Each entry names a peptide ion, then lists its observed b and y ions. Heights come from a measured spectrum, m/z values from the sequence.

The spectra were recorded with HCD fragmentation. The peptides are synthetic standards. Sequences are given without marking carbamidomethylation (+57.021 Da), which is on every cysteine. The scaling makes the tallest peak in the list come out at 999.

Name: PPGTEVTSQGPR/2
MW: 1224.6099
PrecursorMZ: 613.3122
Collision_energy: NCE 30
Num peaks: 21
175.119 12 y1+
195.113 31 b2+
252.134 28 b3+
272.172 8 y2+
329.193 57 y3+
353.182 15 b4+
457.252 30 y4+
482.225 47 b5+
544.284 65 y5+
564.786 999 y11++
581.293 32 b6+
645.331 195 y6+
682.341 26 b7+
744.400 150 y7+
769.373 9 b8+
873.442 101 y8+
897.431 9 b9+
954.453 8 b10+
974.490 75 y9+
1031.512 254 y10+
1128.564 323 y11+

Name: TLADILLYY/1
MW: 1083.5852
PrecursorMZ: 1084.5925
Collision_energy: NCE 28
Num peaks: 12
182.081 5 y1+
215.139 132 b2+
286.176 55 b3+
345.145 165 y2+
401.203 612 b4+
458.229 22 y3+
514.287 772 b5+
571.313 30 y4+
627.371 999 b6+
684.397 6 y5+
740.455 319 b7+
903.519 74 b8+

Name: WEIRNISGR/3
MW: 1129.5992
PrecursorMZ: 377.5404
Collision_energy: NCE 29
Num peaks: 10
175.119 58 y1+
232.140 52 y2+
316.129 5 b2+
319.172 169 y3+
351.704 62 y6++
408.246 595 y7++
432.257 49 y4+
472.767 999 y8++
546.299 110 y5+
699.357 12 b5+

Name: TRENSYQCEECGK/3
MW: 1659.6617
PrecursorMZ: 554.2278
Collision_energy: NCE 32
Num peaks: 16
147.113 116 y1+
204.134 203 y2+
294.640 111 b5++
364.165 299 y3+
376.172 41 b6++
391.644 119 y6++
440.201 54 b7++
455.673 74 y7++
493.208 258 y4+
501.242 171 b4+
588.274 999 b5+
622.250 354 y5+
751.337 537 b6+
782.281 880 y6+
879.396 224 b7+
910.339 296 y7+

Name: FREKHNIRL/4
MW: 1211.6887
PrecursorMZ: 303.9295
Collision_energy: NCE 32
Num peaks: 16
132.102 64 y1+
217.113 14 b3++
233.463 40 b5+++
281.161 16 b4++
288.203 999 y2+
304.177 184 b2+
326.698 120 y5++
349.690 28 b5++
355.881 52 y8+++
401.287 337 y3+
406.712 50 b6++
433.219 77 b3+
515.330 372 y4+
561.314 190 b4+
652.389 103 y5+
698.373 18 b5+

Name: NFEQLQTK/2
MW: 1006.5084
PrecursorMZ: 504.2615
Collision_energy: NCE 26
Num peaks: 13
147.113 93 y1+
248.160 203 y2+
262.119 313 b2+
376.219 126 y3+
391.161 172 b3+
447.240 179 y7++
489.303 231 y4+
519.220 37 b4+
617.362 402 y5+
632.304 28 b5+
746.404 999 y6+
760.362 30 b6+
893.473 95 y7+

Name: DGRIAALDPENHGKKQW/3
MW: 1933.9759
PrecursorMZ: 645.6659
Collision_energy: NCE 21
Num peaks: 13
205.097 52 y1+
333.156 15 y2+
392.217 13 y6++
449.238 39 y7++
461.251 15 y3+
562.286 999 y9++
697.399 12 b7+
737.873 20 b14++
783.426 13 y6+
801.921 56 b15++
812.426 455 b8+
865.950 23 b16++
1038.521 11 b10+

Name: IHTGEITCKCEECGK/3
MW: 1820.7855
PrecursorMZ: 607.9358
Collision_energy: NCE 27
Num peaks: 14
147.113 278 y1+
204.134 110 y2+
251.150 552 b2+
352.198 89 b3+
364.165 144 y3+
538.262 68 b5+
586.231 52 y9++
622.250 45 y5+
642.773 85 y10++
735.805 165 y12++
782.281 201 y6+
786.329 999 y13++
854.858 99 y14++
1171.454 61 y9+

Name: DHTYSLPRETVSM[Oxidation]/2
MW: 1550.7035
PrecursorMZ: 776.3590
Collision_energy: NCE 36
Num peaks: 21
166.053 64 y1+
253.093 999 b2+
352.154 9 y3+
354.141 213 b3+
517.204 26 b4+
550.262 3 b9++
600.786 13 b10++
604.236 25 b5+
650.316 7 y11++
650.320 7 b11++
693.836 5 b12++
717.320 11 b6+
718.846 12 y12++
738.345 6 y6+
835.398 97 y7+
948.482 28 y8+
1035.514 66 y9+
1198.577 62 y10+
1200.564 8 b10+
1299.625 52 y11+
1299.633 52 b11+

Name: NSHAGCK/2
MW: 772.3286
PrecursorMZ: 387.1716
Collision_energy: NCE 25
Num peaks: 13
147.113 152 y1+
202.082 114 b2+
286.634 999 y5++
307.143 32 y2+
330.150 510 y6++
339.141 129 b3+
364.165 230 y3+
410.178 49 b4+
435.202 533 y4+
467.200 24 b5+
572.261 430 y5+
627.230 55 b6+
659.293 120 y6+

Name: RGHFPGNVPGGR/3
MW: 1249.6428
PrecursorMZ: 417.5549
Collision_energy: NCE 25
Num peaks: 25
175.119 25 y1+
176.098 11 b3++
193.611 193 y4++
214.130 3 b2+
232.140 6 y2+
243.145 12 y5++
249.632 48 b4++
289.162 62 y3+
298.159 18 b5++
326.669 90 b6++
351.189 204 b3+
377.204 232 y8++
383.691 598 b7++
386.215 999 y4+
433.225 191 b8++
450.738 28 y9++
485.283 59 y5+
498.257 359 b4+
599.326 71 y6+
652.331 19 b6+
656.347 104 y7+
753.400 95 y8+
766.374 197 b7+
865.443 47 b8+
900.469 2 y9+

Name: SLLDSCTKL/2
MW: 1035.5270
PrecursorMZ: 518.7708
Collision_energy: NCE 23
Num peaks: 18
132.102 45 y1+
201.123 589 b2+
260.197 31 y2+
314.207 96 b3+
361.245 18 y3+
418.713 193 y7++
429.234 36 b4+
453.223 45 b8++
475.255 39 y8++
516.266 10 b5+
521.275 28 y4+
608.307 153 y5+
676.297 7 b6+
723.334 487 y6+
777.345 26 b7+
836.418 999 y7+
905.440 36 b8+
949.502 6 y8+

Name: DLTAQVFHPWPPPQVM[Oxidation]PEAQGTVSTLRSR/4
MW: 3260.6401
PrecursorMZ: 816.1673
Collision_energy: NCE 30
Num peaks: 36
175.119 70 y1+
229.118 385 b2+
330.166 200 b3+
401.203 53 b4+
467.920 48 y13+++
516.931 51 y14+++
529.262 41 b5+
588.328 77 y11++
624.991 112 y17+++
628.330 56 b6+
646.825 92 b11++
652.849 28 y12++
657.342 358 y18+++
689.693 999 y19+++
695.351 26 b12++
701.376 654 y13++
751.720 34 y20+++
774.894 204 y14++
775.398 165 b7+
807.907 336 b14++
824.428 228 y15++
829.757 37 y22+++
857.441 59 b15++
878.780 41 y23+++
888.457 64 y16++
911.802 74 y24+++
912.457 166 b8+
936.983 345 y17++
954.489 168 y25+++
978.168 271 y26+++
985.510 329 y18++
1011.850 419 y27+++
1034.036 347 y19++
1175.602 321 y21++
1195.589 227 b10+
1244.132 42 y22++

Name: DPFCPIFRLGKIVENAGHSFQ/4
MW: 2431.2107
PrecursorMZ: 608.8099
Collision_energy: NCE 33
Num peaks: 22
147.076 999 y1+
213.087 321 b2+
294.145 169 y2+
360.155 218 b3+
381.177 60 y3+
494.728 20 y9++
518.236 51 y4+
520.186 98 b4+
568.306 28 y15+++
575.257 83 y5+
638.351 657 y17+++
684.688 42 b18+++
691.695 447 y18+++
713.698 43 b19+++
722.892 31 b12++
740.718 201 y19+++
760.337 134 y7+
851.955 48 y15++
889.380 91 y8+
908.497 37 y16++
957.023 355 y17++
988.448 57 y9+